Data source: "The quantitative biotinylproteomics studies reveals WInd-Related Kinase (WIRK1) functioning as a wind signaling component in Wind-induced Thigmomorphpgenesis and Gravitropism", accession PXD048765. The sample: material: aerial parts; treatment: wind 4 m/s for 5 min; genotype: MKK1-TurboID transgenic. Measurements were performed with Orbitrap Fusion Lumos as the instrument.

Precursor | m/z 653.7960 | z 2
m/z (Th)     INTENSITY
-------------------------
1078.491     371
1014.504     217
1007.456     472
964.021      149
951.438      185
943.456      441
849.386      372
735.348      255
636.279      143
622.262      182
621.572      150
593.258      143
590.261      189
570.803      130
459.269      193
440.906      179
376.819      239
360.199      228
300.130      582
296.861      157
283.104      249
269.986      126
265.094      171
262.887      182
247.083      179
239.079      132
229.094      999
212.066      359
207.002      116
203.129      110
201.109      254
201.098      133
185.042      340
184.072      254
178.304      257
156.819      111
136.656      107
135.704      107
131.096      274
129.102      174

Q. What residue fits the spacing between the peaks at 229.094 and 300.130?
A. Here the gap is 71.036, a match for alanine (A) with its residue mass of 71.037.

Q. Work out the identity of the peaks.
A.
y3	360.199
y4	459.269
y6	735.348
y7	849.386
y9	1007.456
y10	1078.491
b2	229.094
b3	300.130
y9-CH4SO	943.456
y10-CH4SO	1014.504
b2-NH3	212.066
b3-NH3	283.104
a2	201.098

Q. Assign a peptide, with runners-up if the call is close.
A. NNAGTNEM[Oxidation]VNAR (prob. 99%)

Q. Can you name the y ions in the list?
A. y3, y4, y6, y7, y9 and y10.

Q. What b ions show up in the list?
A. b2 and b3.

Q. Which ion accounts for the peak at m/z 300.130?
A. The peak at m/z 300.130 belongs to b3, i.e. the first 3 residues (NNA), charge 1+.

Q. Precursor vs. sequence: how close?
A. Calculated m/z 653.7939 implies an error of +3.3 ppm.